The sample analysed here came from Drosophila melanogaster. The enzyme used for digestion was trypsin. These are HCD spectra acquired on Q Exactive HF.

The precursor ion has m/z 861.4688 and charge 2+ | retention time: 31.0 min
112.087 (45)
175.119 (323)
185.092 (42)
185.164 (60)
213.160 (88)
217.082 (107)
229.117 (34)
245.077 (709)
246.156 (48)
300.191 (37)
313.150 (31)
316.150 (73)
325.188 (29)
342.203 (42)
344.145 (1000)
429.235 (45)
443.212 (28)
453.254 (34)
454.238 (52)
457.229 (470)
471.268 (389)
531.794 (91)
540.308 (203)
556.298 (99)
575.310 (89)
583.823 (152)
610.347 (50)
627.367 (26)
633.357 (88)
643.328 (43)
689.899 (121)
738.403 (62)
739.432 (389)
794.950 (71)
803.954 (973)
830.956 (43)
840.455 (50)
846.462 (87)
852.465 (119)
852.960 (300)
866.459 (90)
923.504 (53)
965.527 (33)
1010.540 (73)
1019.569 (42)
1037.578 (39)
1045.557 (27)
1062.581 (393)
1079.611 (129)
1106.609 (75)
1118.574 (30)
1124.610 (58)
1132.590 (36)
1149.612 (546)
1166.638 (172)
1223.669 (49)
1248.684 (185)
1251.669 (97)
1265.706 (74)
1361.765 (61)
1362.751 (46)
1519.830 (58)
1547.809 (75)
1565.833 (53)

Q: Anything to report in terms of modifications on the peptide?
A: None.

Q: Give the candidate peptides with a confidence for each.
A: DEVLVSPVQQRPQAR
Conf.: 99%

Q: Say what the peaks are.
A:
y1 175.119
y2 246.156
y4 471.268
y5 627.367
y9 1079.611
y9++ 540.308
y10 1166.638
y10++ 583.823
y11 1265.706
y11++ 633.357
y12++ 689.899
y13++ 739.432
y14++ 803.954
b2 245.077
b3 344.145
b4 457.229
b5 556.298
b6 643.328
b11 1251.669
b14 1547.809
y4-H2O 453.254
y4-NH3 454.238
y5-NH3 610.347
y6-NH3 738.403
y7-NH3 866.459
y8-NH3 965.527
y9-NH3 1062.581
y9-NH3++ 531.794
y10-NH3 1149.612
y10-NH3++ 575.310
y11-NH3 1248.684
y12-NH3 1361.765
y14-H2O++ 794.950
a2 217.082
a3 316.150
a4 429.235
a11 1223.669
a14 1519.830
precursor-H2O++ 852.465
precursor-NH3++ 852.960
SP internal 185.092
VL-CO internal 185.164
VL internal 213.160
EV internal 229.117
LVS internal 300.191
PVQ internal 325.188
EVL internal 342.203
R-NH3 immonium 112.087

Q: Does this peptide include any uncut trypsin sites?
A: No site was missed.

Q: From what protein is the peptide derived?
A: Boundary element associated factor (BEAF-32, Q94513), residues 59 to 73.